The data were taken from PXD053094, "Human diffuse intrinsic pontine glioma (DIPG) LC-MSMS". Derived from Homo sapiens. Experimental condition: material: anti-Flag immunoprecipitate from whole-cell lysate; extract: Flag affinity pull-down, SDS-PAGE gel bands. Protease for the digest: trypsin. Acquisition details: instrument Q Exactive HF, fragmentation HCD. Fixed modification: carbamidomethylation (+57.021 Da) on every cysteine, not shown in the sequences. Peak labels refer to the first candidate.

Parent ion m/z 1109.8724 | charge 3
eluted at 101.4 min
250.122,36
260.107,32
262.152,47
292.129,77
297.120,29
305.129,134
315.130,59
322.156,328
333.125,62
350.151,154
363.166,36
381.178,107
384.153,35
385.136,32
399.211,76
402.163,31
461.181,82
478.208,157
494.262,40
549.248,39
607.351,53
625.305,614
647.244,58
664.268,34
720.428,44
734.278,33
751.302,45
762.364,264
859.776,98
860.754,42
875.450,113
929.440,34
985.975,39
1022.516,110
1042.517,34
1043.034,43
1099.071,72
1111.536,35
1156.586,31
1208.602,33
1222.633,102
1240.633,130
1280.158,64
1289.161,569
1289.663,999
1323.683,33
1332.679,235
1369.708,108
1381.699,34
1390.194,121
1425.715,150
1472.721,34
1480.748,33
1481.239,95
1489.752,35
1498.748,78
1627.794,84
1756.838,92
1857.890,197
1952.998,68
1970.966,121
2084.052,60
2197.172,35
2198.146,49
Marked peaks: y2 (262.152) | internal YQ (292.129) | internal QAD (315.130) | a2 (322.156) | b2 (350.151) | internal YQA (363.166) | internal PPAD (381.178) | y3 (399.211) | internal QADS (402.163) | b3-NH3 (461.181) | b3 (478.208) | internal PPADL (494.262) | b4 (549.248) | internal PPADLL (607.351) | y5 (625.305) | b5-NH3 (647.244) | b5 (664.268) | b6-NH3 (734.278) | b6 (751.302) | y6 (762.364) | y7 (875.450) | y15²⁺ (929.440) | y16²⁺ (985.975) | y8 (1022.516) | y17²⁺ (1042.517) | y18²⁺ (1099.071) | y19²⁺ (1156.586) | y10 (1222.633) | y21²⁺ (1240.633) | y22-H2O²⁺ (1280.158) | y22²⁺ (1289.161) | y22²⁺ M+1 (1289.663) | y23-H2O²⁺ (1323.683) | y23²⁺ (1332.679) | y11 (1369.708) | y24²⁺ (1390.194) | y25²⁺ (1425.715) | y12-H2O (1480.748) | y26-NH3²⁺ (1481.239) | y26²⁺ (1489.752) | y12 (1498.748) | y13 (1627.794) | y14 (1756.838) | y15 (1857.890) | y16 (1970.966) | y17 (2084.052) | y18 (2197.172)
ID: WYQADSPPADLLLTEEEFLSFLHPEHSR 99%
Monoisotopic mass: 3326.5884 Da; Cleavages seen: 22 of 27; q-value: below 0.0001; Species: Homo sapiens; Observed mass: 3326.595 Da; Order not fixed by the main ion series: W1-Y2, P8-A9, L19-S20, P24-E25, S27-R28